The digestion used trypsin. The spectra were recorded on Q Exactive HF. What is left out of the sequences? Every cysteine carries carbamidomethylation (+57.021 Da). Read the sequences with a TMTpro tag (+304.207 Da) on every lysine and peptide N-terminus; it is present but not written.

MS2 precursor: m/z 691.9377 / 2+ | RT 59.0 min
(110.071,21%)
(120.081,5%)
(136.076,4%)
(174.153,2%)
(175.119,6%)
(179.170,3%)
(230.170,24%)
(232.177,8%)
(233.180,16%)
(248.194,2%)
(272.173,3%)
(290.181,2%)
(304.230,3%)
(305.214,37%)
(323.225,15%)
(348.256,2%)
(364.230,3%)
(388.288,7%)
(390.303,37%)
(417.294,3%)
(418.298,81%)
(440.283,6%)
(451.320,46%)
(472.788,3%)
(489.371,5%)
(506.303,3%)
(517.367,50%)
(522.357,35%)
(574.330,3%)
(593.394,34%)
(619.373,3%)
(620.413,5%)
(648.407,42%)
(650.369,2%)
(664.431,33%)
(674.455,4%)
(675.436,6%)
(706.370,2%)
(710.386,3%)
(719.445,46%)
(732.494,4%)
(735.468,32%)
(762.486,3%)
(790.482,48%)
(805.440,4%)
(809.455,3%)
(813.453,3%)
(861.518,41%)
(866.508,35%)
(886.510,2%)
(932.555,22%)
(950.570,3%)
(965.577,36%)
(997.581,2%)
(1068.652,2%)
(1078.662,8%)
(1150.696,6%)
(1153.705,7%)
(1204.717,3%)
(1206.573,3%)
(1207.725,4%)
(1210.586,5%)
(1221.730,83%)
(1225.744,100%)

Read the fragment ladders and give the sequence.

The 2+ precursor ion, m/z 691.9377, has neutral mass 1381.861 Da.

y series, read from the C-terminus, starting from water plus a proton (19.018):
y1 451.320: +432.302 = K(+304.21)
y2 522.357: +71.037 = A
y3 593.394: +71.037 = A
y4 664.431: +71.037 = A
y5 735.468: +71.037 = A
y6 866.508: +131.040 = M
y7 965.577: +99.069 = V
From the end of the y ladder to the whole peptide (MH+): 417.29 = L/I with the terminal +304.21

Starting from a proton (1.007), the b series reads from the N-terminus:
b1 418.298: +417.291 = L/I with the terminal +304.21
b2 517.367: +99.069 = V
b3 648.407: +131.040 = M
b4 719.445: +71.038 = A
b5 790.482: +71.037 = A
b6 861.518: +71.036 = A
b7 932.555: +71.037 = A
Subtracting water and the last b ion from MH+: 432.30 = K(+304.21)

The matching peptide is IVMAAAAK; 1381.861 Da is its calculated mass. The mass differences alone cannot distinguish L from I.

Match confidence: 0.99
Assigned peaks:
tag ion	305.21
a1	390.30
b1	418.30
y1	451.32
a2	489.37
b2	517.37
y2	522.36
y3	593.39
a3	620.41
b3	648.41
y4	664.43
b4	719.45
y5	735.47
a5	762.49
b5	790.48
b6	861.52
y6	866.51
b7	932.56
y7	965.58